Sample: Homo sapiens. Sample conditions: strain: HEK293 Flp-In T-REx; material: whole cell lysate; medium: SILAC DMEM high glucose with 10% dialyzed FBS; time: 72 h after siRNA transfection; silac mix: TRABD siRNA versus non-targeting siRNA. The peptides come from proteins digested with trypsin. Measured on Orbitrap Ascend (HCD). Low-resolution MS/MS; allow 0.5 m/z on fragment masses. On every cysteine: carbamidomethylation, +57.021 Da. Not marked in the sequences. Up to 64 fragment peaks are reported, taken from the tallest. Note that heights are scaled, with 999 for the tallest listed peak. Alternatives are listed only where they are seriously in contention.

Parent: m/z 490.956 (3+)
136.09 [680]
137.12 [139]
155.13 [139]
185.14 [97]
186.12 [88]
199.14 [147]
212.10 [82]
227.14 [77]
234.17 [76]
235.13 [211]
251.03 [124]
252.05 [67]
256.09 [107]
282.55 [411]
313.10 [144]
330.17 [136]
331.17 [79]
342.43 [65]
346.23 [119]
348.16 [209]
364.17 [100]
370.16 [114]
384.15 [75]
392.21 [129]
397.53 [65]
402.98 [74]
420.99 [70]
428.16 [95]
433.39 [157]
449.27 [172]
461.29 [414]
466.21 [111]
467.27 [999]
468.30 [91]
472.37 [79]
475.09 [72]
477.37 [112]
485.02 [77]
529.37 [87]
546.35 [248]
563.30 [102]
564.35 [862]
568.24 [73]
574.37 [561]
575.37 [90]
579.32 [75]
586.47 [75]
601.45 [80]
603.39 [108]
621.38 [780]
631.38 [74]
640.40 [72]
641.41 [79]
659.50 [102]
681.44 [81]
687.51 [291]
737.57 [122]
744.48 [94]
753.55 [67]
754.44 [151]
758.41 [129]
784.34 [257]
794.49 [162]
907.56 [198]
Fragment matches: y1 at 155.13, y2 at 212.10, y3 at 313.10, y4 at 370.16, y5 at 467.27, y5(2+) at 234.17, y6 at 564.35, y6(2+) at 282.55, y7 at 621.38, y8 at 784.34, b3 at 348.16, b4 at 461.29, b5 at 574.37, b6 at 687.51, b8 at 907.56, b3-H2O at 330.17, y9(2+) or y5-H2O at 449.27, y6-H2O or a5 at 546.35, p-H2O(3+) at 485.02, Imm-Y at 136.09, y5 iso1 at 468.30, b5 iso1 at 575.37
Suggested sequence: LPHLLLYGPPGTGK(+8)
How sure: 99%
Chemical formula: C64[13C]6H111N15[15N]2O17 | Matched intensity: 63% | Neutral mass: 1469.846 Da